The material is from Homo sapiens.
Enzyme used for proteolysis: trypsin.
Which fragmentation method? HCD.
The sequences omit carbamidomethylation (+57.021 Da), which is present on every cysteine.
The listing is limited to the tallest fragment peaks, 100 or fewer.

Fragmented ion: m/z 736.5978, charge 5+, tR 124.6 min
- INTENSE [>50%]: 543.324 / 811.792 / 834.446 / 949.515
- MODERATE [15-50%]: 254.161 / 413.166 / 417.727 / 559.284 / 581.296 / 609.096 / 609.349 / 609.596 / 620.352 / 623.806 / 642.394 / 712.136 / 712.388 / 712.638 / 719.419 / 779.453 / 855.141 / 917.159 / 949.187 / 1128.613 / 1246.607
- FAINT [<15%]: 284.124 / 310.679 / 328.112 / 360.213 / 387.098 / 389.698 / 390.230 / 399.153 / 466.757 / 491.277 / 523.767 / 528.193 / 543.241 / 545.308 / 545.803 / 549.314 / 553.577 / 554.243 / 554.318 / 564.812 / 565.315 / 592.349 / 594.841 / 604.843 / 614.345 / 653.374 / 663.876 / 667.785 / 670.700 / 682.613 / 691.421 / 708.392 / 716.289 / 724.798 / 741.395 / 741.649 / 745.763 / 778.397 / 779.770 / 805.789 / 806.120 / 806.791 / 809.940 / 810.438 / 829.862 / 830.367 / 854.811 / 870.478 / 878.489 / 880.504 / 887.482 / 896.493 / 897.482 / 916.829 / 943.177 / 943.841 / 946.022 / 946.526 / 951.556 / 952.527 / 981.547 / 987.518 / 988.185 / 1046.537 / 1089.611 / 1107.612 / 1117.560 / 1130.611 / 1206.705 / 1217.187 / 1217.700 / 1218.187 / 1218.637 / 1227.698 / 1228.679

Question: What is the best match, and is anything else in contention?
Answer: PRPPTAVDPDAEPTLLREPQATVVFTTHVPTLGR (99%)

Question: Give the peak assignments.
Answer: b2 254.161, internal PDA 284.124, b6++ 310.679, internal DPD 328.112, b7++ 360.213, y7++ 390.230, internal DPDA 399.153, internal PDAE 413.166, b8++ 417.727, y9++ 491.277, b10++ 523.767, y5 543.324, b5 549.314, b11++ 559.284, y10++ 564.812, y10++ iso1 565.315, internal PPTAVD 581.296, y11++ 614.345, b6 620.352, b12++ 623.806, y6 642.394, y12++ 663.876, a7 691.421, b7 719.419, y20+++ 745.763, y7 779.453, y22+++ 811.792, b8 834.446, y23+++ 854.811, y23+++ iso1 855.141, y24+++ 878.489, y8 880.504, y25+++ 916.829, y25+++ iso1 917.159, y26+++ 949.187, y26+++ iso1 949.515, y9 981.547, y27+++ 987.518, b10 1046.537, b11 1117.560, y10 1128.613, y22++ 1217.187, y11 1227.698, b12 1246.607